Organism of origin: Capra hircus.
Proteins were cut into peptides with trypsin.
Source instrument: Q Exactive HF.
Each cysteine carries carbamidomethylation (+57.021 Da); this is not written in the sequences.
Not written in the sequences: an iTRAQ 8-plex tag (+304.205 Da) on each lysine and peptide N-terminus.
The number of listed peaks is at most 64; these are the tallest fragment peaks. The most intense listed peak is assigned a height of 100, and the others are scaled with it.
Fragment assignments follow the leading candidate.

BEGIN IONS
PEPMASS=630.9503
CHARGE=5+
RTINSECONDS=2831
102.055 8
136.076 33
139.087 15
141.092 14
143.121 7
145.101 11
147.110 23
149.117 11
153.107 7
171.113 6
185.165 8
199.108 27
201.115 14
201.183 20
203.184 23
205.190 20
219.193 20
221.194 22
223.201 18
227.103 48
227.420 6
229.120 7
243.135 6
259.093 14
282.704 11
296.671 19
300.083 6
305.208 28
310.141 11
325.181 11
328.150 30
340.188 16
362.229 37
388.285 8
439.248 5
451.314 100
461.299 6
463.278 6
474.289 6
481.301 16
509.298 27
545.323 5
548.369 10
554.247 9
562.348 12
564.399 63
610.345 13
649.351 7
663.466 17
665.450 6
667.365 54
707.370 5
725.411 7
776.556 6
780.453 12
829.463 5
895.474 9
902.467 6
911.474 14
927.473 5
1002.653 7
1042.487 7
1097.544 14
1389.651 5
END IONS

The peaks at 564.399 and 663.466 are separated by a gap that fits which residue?
Between the peaks lies a gap of 99.067, matching valine (V), for which the residue mass is 99.068.

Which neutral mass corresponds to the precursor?
3149.715 Da, from (m/z − 1.00728) × 5.

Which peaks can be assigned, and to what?
451.31  y1
564.40  y2
282.70  y2++
663.47  y3
776.56  y4
1002.65  y6
362.23  b1
509.30  b2
610.35  b3
667.37  b4
780.45  b5
895.47  b6
1097.54  b8
1389.65  b10
911.47  b11++
649.35  b4-H2O
902.47  b11-H2O++
481.30  a2
171.11  int GI
199.11  int TP
227.10  int PE
243.14  int EL
310.14  int PET-H2O
328.15  int PET
340.19  int PEL
562.35  int EK
725.41  int YEK
102.06  imm(E)
136.08  imm(Y)

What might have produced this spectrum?
1. GFTGIDSDYEKPETPELVLK, probability 99%

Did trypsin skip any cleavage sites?
None.